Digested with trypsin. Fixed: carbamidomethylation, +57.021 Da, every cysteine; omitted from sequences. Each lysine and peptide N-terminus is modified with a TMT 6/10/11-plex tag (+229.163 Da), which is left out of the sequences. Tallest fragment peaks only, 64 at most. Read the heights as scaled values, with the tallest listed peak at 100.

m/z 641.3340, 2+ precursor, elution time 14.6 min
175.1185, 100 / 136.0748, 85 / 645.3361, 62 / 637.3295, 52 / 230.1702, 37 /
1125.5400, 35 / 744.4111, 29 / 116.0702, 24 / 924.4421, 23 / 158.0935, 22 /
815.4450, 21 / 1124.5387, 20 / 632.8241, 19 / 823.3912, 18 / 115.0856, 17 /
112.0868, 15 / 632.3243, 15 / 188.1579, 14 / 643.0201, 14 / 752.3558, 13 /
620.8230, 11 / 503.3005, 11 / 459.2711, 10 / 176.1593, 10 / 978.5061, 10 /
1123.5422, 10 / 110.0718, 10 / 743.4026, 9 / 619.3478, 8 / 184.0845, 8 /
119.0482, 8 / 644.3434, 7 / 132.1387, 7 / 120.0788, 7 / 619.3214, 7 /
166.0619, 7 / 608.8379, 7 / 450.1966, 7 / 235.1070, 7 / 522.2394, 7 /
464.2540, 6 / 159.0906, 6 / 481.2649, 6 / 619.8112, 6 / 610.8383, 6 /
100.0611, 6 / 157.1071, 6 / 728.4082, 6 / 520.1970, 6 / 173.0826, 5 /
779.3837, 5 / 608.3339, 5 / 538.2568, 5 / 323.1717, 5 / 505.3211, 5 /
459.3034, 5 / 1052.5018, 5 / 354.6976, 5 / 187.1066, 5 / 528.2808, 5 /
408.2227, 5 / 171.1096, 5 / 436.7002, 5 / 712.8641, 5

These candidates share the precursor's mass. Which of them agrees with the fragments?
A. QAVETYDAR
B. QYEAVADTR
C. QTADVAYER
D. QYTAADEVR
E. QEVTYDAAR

Selected: C, QTADVAYER.

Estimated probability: 0.99
Ions assigned: y1 (175.1185), immonium Y (136.0748), b4 (645.3361), y5 (637.3295), whole tag (230.1702), b5 (744.4111), y8 (924.4421), y1-NH3 (158.0935), b6 (815.4450), p-NH3^2+ (632.8241), y7 (823.3912), immonium R-NH3 (112.0868), p-H2O^2+ (632.3243), y6 (752.3558), b2 (459.2711), b7 (978.5061), y5-H2O (619.3214), y3-NH3 (450.1966), int AY (235.1070), y1-H2O (157.1071), y4 (538.2568)